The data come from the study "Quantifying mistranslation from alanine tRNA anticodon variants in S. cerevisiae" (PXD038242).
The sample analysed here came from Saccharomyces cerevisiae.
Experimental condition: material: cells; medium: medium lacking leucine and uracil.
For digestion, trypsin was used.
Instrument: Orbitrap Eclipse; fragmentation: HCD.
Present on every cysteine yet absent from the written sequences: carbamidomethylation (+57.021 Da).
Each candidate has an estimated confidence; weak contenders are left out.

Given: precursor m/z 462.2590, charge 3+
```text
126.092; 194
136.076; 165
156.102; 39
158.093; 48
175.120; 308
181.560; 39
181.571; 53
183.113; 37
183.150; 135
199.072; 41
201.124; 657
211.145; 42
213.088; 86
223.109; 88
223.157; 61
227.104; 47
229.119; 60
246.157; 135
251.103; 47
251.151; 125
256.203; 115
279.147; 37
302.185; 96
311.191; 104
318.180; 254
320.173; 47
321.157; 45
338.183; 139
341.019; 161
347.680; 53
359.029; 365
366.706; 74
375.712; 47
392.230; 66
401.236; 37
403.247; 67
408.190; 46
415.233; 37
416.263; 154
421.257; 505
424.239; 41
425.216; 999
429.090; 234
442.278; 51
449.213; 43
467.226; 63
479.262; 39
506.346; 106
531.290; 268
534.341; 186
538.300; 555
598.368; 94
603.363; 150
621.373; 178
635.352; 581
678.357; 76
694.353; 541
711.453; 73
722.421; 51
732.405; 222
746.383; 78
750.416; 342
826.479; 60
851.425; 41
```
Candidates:
1) K[+42.0106]IHISEPLSYR: 0.99
Modified residues: acetylation on K1
Molecular formula: C63H101N17O18
Precursor error: +3.0 ppm
Intensity explained: 72%
Bonds covered: 8 of 10
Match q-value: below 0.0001
Neutral mass: 1383.755 Da
Order not fixed by the main ion series: K1-H3
Fragment ions: 425.22 = y3, 201.12 = int(IS), 635.35 = y5, 538.30 = y4, 421.26 = b3, 750.42 = b6, 175.12 = y1, 318.18 = y5++, 732.41 = b6-H2O, 126.09 = imm. K(ac)-NH3, 534.34 = b4, 621.37 = b5, 136.08 = imm. Y, 603.36 = b5-H2O, 338.18 = y2, 183.15 = int(PL-CO), 251.15 = int(IH), 256.20 = a2, 506.35 = a4, 311.19 = b5++, 302.19 = b5-H2O++, 223.11 = int(SY-CO), 746.38 = y6-H2O, 366.71 = b6-H2O++, 403.25 = b3-H2O, 467.23 = int(HISE), 223.16 = int(IH-CO), 722.42 = a6, 158.09 = y1-NH3, 375.71 = b6++, 251.10 = int(SY), 227.10 = int(EP), 320.17 = y2-H2O, 408.19 = y3-NH3, 321.16 = y2-NH3, 211.15 = int(PL), 424.24 = b7++, 851.43 = y7, 183.11 = int(IS-H2O), 415.23 = b7-H2O++